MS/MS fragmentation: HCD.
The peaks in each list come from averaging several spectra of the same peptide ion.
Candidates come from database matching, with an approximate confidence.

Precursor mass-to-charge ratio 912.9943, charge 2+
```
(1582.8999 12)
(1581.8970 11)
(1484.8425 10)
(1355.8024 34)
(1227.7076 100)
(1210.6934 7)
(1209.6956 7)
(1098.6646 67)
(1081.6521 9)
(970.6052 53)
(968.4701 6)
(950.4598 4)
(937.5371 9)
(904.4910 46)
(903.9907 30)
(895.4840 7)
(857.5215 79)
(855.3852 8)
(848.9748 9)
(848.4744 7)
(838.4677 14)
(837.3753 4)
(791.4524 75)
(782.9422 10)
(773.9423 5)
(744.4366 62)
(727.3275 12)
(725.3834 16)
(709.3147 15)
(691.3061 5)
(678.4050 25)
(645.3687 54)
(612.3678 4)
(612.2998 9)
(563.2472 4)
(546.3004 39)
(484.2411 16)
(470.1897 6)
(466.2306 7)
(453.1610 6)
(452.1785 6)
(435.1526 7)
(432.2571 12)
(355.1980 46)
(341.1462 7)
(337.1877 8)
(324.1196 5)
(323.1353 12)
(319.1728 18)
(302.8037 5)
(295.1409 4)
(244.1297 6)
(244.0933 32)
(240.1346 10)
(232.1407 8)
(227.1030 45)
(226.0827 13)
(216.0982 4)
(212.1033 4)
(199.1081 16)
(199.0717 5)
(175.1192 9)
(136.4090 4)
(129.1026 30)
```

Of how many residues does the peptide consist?
It has 16 residues.

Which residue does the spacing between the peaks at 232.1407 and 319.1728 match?
gap=87.0321; residue=serine (S); residue mass=87.0320

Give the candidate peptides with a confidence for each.
ENPEKEQLLVVNLSGR (near certain)

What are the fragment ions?
y11: 1227.7076
y8: 857.5215
y14^2: 791.4524
y10: 1098.6646
y7: 744.4366
y6: 645.3687
y9: 970.6052
PEK internal: 355.1980
parent-NH3^2: 904.4910
PE internal: 227.1030
y5: 546.3004
y12: 1355.8024
b2: 244.0933
parent-H2O^2: 903.9907
y12^2: 678.4050
y3: 319.1728
PEKE internal: 484.2411
PE-CO internal: 199.1081
PEKEQL internal: 725.3834
b6-H2O: 709.3147
b2-H2O: 226.0827
y14+i: 1582.8999
y4: 432.2571
b3-H2O: 323.1353
b6: 727.3275
y14: 1581.8970
y14-NH3^2: 782.9422
y13: 1484.8425
y1: 175.1192
y15^2+i: 848.9748
PEKEQ internal: 612.2998
y2: 232.1407
b7: 855.3852
PEK-H2O internal: 337.1877
y11-H2O+i: 1210.6934
y15^2: 848.4744
y11-H2O: 1209.6956
b3: 341.1462
b4: 470.1897
b4-H2O: 452.1785
b4-NH3: 453.1610
b8: 968.4701
b3-NH3: 324.1196
NP internal: 212.1033
b8-H2O: 950.4598
a2: 216.0982
b7-H2O: 837.3753

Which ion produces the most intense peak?
What appears at m/z 1227.7076 is y11, namely the last 11 residues (EQLLVVNLSGR), charge 1+.

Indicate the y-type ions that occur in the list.
y1, y2, y3, y4, y5, y6, y7, y8, y9, y10, y11, y12, y13, y14 and y15.

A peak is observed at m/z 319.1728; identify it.
The peak at m/z 319.1728 is assigned to y3, which represents the last 3 residues (SGR), charge 1+.

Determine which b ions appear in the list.
b2, b3, b4, b6, b7 and b8.